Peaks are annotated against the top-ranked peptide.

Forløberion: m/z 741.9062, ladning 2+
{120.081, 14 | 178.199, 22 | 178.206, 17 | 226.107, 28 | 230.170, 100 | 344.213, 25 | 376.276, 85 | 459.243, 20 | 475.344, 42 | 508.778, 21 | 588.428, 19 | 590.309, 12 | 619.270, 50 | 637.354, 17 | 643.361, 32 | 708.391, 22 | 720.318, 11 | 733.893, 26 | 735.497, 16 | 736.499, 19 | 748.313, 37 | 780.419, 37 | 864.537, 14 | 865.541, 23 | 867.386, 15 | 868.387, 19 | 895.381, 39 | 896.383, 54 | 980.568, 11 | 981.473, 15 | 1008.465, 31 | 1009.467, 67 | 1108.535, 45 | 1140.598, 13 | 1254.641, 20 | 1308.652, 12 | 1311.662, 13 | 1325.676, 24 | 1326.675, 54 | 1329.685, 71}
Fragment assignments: 376.276 y1 +K[TMT6plex] | 475.344 y2 +V | 588.428 y3 +L | 735.497 y4 +F | 864.537 y5 +E | 344.213 b1 +[TMT6plex]-N | 619.270 b3 +C[Carbamidomethyl]D | 748.313 b4 +E | 895.381 b5 +F | 1008.465 b6 +L | 720.318 a4 | 867.386 a5 | 120.081 immonium F | 230.170 cleaved tag
Candidate: [TMT6plex]-NC[Carbamidomethyl]DEFLVK[TMT6plex]
Reliability: 99%
Mods: a TMT 6/10/11-plex tag on the N-terminus, carbamidomethylation on C2 and a TMT 6/10/11-plex tag on K8; Precursor error: +1.7 ppm; Intensity explained: 41%; Source protein: Cytoplasmic aconitate hydratase (Aco1, P28271); Measured neutral mass: 1481.798 Da; Residues the ladder does not order: C2-D3

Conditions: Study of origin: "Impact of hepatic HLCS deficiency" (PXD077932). In terms of species, the sample is from Mus musculus. Sample details: run type: fraction series; material: liver; genotype: Hlcs floxed; time: 24 h fasted; tmt mix: eGFP-injected control and iCre-injected Hlcs liver knockout; fraction: 1. Proteolytic enzyme: trypsin. The fragmentation method was HCD, and the measurements were made on Orbitrap Fusion Lumos.